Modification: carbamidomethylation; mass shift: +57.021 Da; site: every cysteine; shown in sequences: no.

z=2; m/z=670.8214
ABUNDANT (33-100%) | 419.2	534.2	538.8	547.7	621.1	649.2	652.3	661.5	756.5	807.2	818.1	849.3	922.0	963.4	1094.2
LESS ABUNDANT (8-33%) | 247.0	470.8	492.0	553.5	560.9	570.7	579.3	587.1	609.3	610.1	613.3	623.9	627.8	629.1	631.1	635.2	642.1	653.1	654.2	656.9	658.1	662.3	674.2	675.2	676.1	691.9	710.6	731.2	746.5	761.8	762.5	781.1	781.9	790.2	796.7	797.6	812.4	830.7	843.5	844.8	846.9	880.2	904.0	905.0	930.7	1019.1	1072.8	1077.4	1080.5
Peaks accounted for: 419.2: y3, 534.2: y4, 649.2: y5, 849.3: y7, 963.4: y8, 1094.2: y9, 547.7: y9(2+), 621.1: y10(2+), 247.0: b2, 492.0: b4, 807.2: b7, 674.2: b6-H2O, 675.2: b6-NH3, 790.2: b7-NH3, 661.5: precursor-H2O(2+)
ID: VFMNSLDDPFR (99%)
Molecular formula: C60H89N15O18S
Monoisotopic mass: 1339.6231 Da
Error: +3.9 ppm
Cleavages seen: 7 of 10
Protein: Metallophosphoesterase (C8U37_10740, A0A2T5ILI5)
Position in protein: 119-129
Measured neutral mass: 1339.628 Da
Residues the ladder does not order: S5-L6, P9-R11

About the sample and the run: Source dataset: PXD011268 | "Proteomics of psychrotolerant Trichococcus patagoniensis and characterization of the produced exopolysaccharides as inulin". Sample: Trichococcus patagoniensis. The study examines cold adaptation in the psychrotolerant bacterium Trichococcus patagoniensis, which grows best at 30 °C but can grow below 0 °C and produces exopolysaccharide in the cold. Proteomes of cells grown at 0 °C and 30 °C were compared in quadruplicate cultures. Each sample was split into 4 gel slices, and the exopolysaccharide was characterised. Cells lysed by French press; 40 µg protein run briefly on SDS gel, Coomassie stained, reduced and carbamidomethylated, cut into 4 slices, in-gel trypsin digestion; nanoLC–LTQ-Orbitrap XL MS/MS. Peptides were generated by digestion with trypsin. MS/MS fragmentation: CID. Expect fragment mass errors of up to 0.5 m/z.